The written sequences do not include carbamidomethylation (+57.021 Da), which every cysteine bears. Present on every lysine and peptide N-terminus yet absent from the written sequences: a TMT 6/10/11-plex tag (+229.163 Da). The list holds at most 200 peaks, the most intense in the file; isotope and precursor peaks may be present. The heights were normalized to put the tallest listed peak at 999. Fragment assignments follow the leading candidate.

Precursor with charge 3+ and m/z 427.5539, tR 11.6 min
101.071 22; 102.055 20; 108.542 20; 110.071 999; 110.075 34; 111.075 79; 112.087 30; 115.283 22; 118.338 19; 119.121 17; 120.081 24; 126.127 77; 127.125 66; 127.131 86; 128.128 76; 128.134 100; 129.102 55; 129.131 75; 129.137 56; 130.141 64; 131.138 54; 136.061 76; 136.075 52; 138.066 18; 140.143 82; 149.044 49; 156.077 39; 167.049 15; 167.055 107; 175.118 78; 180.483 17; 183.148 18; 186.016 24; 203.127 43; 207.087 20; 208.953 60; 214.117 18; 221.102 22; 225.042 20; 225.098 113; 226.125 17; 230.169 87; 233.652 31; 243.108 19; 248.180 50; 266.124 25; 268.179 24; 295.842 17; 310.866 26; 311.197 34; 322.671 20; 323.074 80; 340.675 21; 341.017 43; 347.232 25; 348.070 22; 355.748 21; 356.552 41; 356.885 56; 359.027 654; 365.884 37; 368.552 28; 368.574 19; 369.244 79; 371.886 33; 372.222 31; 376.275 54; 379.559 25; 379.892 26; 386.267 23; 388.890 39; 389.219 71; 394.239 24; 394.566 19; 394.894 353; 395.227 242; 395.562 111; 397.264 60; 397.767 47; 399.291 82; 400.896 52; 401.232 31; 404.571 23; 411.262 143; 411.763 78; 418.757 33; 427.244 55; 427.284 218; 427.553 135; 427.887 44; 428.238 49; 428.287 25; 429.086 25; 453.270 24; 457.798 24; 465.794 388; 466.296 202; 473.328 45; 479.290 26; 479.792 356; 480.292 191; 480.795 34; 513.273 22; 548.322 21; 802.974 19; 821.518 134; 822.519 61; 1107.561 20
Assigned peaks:
101.07 immonium Q
110.07 immonium H
111.08 immonium H isotope
112.09 immonium R-NH3
126.13 reporter
127.13 reporter
127.13 reporter
128.13 reporter
128.13 reporter
129.13 reporter
129.14 reporter
130.14 reporter
131.14 reporter
186.02 y1
225.10 y2-H3PO4
230.17 intact tag
233.65 b2-NH3^2
266.12 int(QH)
323.07 y2
347.23 b4^2
386.27 b1
394.89 precursor-H3PO4^3
395.23 precursor-H3PO4^3 isotope
395.56 precursor-H3PO4^3 2nd isotope
411.26 b5^2
411.76 b5^2 isotope
427.55 precursor^3
427.89 precursor^3 isotope
479.79 b6^2
480.29 b6^2 isotope
480.80 b6^2 2nd isotope
548.32 b7^2
821.52 b5
822.52 b5 isotope
Interpretation: RPPLQHHS(+79.97)
Reliability: very likely
Lower-ranked matches: none close
Mods: phosphorylation on S8
Intensity explained: 51%
Backbone bonds with an ion: 5 of 7
Taxon: Danio rerio
Measured neutral mass: 1279.640 Da
Termini: one end was not made by the enzyme
Stretches of unproven order: P2-L4

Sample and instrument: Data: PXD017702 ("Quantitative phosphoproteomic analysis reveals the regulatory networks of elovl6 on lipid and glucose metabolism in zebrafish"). The sample was obtained from Danio rerio. Conditions of this sample: material: liver; extract: IMAC phosphopeptide enrichment; tmt mix: wild type and elovl6 knockout livers. Cleavage enzyme: trypsin. The fragmentation method was HCD, and the measurements were made on Q Exactive Plus.